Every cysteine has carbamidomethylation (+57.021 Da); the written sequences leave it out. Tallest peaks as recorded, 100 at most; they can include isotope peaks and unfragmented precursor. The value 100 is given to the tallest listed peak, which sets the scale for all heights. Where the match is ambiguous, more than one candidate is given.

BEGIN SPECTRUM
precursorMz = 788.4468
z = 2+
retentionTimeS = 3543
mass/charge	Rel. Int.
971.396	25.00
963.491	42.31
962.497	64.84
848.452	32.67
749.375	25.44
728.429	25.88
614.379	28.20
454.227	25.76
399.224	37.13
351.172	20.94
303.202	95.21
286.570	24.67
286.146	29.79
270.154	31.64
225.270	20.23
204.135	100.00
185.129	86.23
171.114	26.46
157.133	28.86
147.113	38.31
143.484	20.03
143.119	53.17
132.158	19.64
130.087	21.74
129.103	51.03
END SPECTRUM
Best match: IAVDVNHVNPTIVGK
Estimated confidence: near certain, 99%
Modified residues: none | Formula: C70H118N20O21 | Monoisotopic mass: 1574.8780 Da | Error: +0.6 ppm | Bond coverage: 7 of 14 | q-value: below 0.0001 | Protein: tRNA uridine(34) hydroxylase (trhO, Q04MY5) | Position in protein: 237-251 | Organism: Streptococcus pneumoniae | Observed mass: 1574.879 Da | Stretches of unproven order: I1-A2, V3-D4, V5-V8, P10-I12
Annotated peaks:
129.10 → y1-H2O
130.09 → y1-NH3
143.12 → int(AV-CO)
147.11 → y1
157.13 → a2
171.11 → int(AV)
185.13 → b2
204.14 → y2
303.20 → y3
399.22 → b4
614.38 → y6
728.43 → y7
848.45 → b8
962.50 → b9

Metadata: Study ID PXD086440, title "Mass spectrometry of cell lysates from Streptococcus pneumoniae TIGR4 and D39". The study's record names Streptococcus pneumoniae TIGR4 and Streptococcus pneumoniae D39. Experimental condition: strain: D39; genotype: wild type; material: cell lysate; extract: size-exclusion fractions 4-5, >10 kDa, SDS-PAGE band. Proteins were subjected to digestion with trypsin. The experiment used Q Exactive HF as its mass spectrometer.